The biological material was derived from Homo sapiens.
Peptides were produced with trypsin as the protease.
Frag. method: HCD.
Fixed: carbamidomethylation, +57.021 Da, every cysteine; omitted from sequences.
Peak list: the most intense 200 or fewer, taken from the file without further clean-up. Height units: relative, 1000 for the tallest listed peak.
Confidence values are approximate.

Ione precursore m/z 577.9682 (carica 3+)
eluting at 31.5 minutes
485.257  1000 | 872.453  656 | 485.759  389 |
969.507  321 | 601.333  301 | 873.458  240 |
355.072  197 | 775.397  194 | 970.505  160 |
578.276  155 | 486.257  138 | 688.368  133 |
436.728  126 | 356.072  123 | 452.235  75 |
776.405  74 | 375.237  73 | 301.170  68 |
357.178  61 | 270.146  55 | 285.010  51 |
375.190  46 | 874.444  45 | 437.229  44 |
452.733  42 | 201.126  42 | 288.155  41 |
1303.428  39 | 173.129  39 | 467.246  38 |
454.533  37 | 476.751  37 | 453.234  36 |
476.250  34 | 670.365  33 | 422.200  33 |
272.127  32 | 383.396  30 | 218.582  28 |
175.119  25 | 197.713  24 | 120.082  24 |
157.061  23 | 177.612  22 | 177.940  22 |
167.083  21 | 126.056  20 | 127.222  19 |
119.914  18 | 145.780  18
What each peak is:
173.13 a2
175.12 y1
201.13 b2
270.15 b3-18
272.13 int(PSS)
288.16 b3
301.17 y5^2+
357.18 b4-18
375.19 b4
375.24 y3
436.73 y8^2+
437.23 y8^2+ iso1
476.25 y9-18^2+
476.75 y9-18^2+ iso1
485.26 y9^2+
485.76 y9^2+ iso1
486.26 y9^2+ iso2
601.33 y5
670.37 y6-18
688.37 y6
775.40 y7
776.41 y7 iso1
872.45 y8
873.46 y8 iso1
969.51 y9
970.51 y9 iso1
Rank 1: LSSSVTSTPPSSPELSR, secure, 99%
Modifications: none
Molecular formula: C72H122N20O29
Theoretical neutral mass: 1730.8687 Da
Error: +8.1 ppm
Matched intensity: 79%
Source protein: Krueppel-like factor 6 (KLF6, Q99612)
Position in protein: 140-156
Residues the ladder does not order: L1-S2, V5-T8, P13-E14, L15-S16